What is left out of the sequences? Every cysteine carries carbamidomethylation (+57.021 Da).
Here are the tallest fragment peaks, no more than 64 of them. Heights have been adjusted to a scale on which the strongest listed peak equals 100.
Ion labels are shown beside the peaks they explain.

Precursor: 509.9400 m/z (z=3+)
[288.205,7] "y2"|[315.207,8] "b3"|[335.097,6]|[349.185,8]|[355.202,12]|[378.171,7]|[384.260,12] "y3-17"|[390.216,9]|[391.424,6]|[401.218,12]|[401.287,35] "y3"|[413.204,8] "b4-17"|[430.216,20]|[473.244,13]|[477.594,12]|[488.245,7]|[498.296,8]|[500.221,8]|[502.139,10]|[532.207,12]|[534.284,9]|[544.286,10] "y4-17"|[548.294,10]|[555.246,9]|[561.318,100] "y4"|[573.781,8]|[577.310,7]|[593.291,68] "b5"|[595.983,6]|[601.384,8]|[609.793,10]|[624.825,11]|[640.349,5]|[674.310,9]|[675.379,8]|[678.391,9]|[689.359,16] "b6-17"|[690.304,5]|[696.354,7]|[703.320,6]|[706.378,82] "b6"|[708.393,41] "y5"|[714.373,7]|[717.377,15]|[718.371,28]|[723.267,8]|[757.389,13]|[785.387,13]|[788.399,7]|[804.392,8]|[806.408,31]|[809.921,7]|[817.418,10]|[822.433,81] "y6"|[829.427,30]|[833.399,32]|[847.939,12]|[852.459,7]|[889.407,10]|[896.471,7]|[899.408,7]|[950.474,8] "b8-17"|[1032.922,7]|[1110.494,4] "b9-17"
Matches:
#1 KSVDYLNFCLLR	very high, 99%
Modified residues: only the fixed ones
Monoisotopic mass: 1526.7915 Da
Intensity explained: 47%
Bonds covered: 7 of 11
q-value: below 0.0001
Precursor neutral mass: 1526.798 Da
Stretches of unproven order: K1-V3, D4-Y5, L11-R12

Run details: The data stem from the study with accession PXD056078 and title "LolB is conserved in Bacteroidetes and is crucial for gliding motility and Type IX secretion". Origin (species): Flavobacterium johnsoniae. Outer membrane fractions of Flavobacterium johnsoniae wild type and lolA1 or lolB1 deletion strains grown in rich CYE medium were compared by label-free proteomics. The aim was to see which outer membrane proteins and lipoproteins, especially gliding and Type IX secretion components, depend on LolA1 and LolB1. Digestion: trypsin. Acquisition was done on timsTOF Pro.